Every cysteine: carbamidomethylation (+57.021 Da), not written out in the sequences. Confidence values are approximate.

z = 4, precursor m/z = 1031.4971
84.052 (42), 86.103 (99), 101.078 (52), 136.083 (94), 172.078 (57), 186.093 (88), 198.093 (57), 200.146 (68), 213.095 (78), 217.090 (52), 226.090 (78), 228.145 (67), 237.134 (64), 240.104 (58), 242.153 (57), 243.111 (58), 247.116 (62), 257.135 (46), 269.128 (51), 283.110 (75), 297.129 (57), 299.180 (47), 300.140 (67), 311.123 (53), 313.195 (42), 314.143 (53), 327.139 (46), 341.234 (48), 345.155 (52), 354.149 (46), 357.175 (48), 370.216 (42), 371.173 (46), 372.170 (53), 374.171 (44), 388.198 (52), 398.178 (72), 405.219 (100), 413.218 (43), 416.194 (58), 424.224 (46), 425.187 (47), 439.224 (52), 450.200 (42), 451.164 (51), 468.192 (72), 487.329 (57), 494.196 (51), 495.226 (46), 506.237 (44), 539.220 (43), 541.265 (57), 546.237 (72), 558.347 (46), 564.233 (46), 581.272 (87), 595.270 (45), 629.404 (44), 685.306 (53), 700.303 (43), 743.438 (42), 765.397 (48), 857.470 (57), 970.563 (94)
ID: NGTSGASGATGQNGQTYSEQAIQYLQGQQNILNNAANLLK (weak, 60%) or something else (weak, 40%)
Precursor neutral mass: 4121.959 Da
Peak annotations: 487.329 is y(4) | 558.347 is y(5) +A | 629.404 is y(6) +A | 743.438 is y(7) +N | 857.470 is y(8) +N | 970.563 is y(9) +L | 172.078 is b(2) +NG | 685.306 is b(9)-H2O

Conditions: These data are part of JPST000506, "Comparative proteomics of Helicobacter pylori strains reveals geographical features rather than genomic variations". Sample conditions: organism: Helicobacter pylori. The digesting enzyme was trypsin.